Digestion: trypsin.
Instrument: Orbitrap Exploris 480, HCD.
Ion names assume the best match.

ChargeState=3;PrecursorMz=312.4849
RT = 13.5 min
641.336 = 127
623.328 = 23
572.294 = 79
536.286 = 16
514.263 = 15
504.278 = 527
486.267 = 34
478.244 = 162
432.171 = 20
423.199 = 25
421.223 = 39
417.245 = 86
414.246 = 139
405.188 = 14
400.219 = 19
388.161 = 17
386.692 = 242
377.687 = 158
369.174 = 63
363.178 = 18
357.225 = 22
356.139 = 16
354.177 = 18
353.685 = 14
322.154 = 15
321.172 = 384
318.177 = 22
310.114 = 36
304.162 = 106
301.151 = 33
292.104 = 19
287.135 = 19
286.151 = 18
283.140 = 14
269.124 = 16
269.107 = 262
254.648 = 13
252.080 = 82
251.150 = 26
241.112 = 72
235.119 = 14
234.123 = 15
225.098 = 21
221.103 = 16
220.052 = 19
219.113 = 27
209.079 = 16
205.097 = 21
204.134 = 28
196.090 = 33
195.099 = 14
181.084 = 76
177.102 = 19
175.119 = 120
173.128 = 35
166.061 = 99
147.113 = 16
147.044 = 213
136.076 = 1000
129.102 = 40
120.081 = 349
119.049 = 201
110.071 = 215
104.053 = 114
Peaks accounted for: 136.08 -> imm Y; 504.28 -> y4; 321.17 -> y5^2+; 269.11 -> internal MH; 386.69 -> y6^2+; 110.07 -> imm H; 377.69 -> y6-H2O^2+; 641.34 -> y5; 175.12 -> y1; 104.05 -> imm M; 304.16 -> y2; 417.25 -> y3; 241.11 -> internal MH-CO; 486.27 -> y4-H2O; 623.33 -> y5-H2O; 225.10 -> internal HS; 432.17 -> b3; 400.22 -> y3-NH3; 287.14 -> y2-NH3; 286.15 -> y2-H2O; 356.14 -> internal MHS
Match: YMHSLER
P(correct): 99%
Alternative assignments: none
Modifications: none | Formula: C40H62N12O12S | Theoretical neutral mass: 934.4331 Da | Explained intensity: 62% | Cleavages seen: 6 of 6